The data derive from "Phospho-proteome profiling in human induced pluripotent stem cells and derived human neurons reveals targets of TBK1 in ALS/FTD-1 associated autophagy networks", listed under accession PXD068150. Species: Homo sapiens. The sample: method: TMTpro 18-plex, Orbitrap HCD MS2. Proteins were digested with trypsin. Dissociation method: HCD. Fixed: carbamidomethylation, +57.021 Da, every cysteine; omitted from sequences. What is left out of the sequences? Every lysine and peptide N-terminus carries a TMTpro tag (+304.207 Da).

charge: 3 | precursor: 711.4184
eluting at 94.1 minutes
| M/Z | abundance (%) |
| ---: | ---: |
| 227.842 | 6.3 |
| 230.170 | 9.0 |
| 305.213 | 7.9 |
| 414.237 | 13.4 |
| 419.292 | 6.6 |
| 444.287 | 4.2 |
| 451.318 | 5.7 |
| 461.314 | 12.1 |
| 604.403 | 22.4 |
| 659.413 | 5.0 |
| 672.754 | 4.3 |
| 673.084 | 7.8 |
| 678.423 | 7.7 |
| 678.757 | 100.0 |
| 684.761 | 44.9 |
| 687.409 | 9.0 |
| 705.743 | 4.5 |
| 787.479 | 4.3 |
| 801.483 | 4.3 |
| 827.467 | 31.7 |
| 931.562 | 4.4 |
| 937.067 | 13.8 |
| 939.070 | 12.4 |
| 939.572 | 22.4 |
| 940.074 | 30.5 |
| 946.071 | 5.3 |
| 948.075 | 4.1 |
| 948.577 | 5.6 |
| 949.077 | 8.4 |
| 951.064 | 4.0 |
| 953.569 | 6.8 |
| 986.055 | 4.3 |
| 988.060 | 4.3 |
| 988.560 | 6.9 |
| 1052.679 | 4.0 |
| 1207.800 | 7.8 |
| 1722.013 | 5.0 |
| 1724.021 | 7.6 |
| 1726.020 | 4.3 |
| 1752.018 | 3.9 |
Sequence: RPEAS[+79.9663]PVQKK (good, 90%)
PTMs: phosphorylation on S5
Chemical formula: C73[13C]21H162N19[15N]6O27P
Calculated mass: 2131.2336 Da
Mass error: -0.1 ppm
Protein: MAP7 domain-containing protein 1 (MAP7D1, Q3KQU3)
Order taken from the database: P2-E3, A4-S5, P6-K9
Fragment annotation: [(305.213, "whole tag"), (414.237, "b5-H3PO4++"), (451.318, "y1"), (461.314, "b1"), (604.403, "y5++"), (659.413, "a3"), (678.757, "prec-H3PO4+++"), (687.409, "b3"), (705.743, "prec-NH3+++"), (787.479, "y9-H3PO4++"), (827.467, "b5-H3PO4"), (1207.800, "y5")]